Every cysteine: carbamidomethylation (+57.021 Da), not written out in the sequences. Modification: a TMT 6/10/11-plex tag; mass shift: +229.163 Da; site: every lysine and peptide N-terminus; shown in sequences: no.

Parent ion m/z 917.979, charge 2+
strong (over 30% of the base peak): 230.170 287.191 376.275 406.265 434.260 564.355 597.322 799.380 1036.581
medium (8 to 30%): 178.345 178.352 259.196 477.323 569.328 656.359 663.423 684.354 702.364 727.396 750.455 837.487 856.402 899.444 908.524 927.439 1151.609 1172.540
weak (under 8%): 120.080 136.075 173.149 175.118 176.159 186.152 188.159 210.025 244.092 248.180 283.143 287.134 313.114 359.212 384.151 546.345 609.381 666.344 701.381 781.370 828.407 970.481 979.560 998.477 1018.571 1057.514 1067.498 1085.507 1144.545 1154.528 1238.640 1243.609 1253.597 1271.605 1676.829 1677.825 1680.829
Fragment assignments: {"120.08": "Imm-F", "136.08": "Imm-Y", "230.17": "intact tag", "244.09": "internal N[Deamidated]GA", "259.20": "a1", "287.13": "internal GAAS", "287.19": "b1", "376.28": "y1", "406.27": "a2", "434.26": "b2", "477.32": "y2", "546.35": "y3-H2O", "564.36": "y3", "569.33": "a3", "597.32": "b3", "656.36": "a4", "663.42": "y4", "666.34": "b4-H2O", "684.35": "b4", "750.46": "y5", "781.37": "b5-H2O", "799.38": "b5", "828.41": "a6", "837.49": "y6", "856.40": "b6", "899.44": "a7", "908.52": "y7", "927.44": "b7", "970.48": "a8", "979.56": "y8", "998.48": "b8", "1018.57": "y9-H2O", "1036.58": "y9", "1057.51": "a9", "1067.50": "b9-H2O", "1085.51": "b9", "1144.55": "a10", "1151.61": "y10", "1154.53": "b10-H2O", "1172.54": "b10", "1238.64": "y11", "1243.61": "a11", "1253.60": "b11-H2O", "1271.61": "b11"}
Peptide: GFYSN[Deamidated]GAASSVSTK (prob. 99%)
Bonds covered: 13 of 13; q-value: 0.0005; Order taken from the database: none

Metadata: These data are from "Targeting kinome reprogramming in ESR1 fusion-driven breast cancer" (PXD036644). Species listed for the study: Homo sapiens and Mus musculus. Recorded for this sample: material: patient-derived xenograft tumor; clinical group: ER-positive breast cancer; fraction: 04. The protease used was trypsin. The instrument was LTQ Orbitrap, and the fragmentation method was HCD.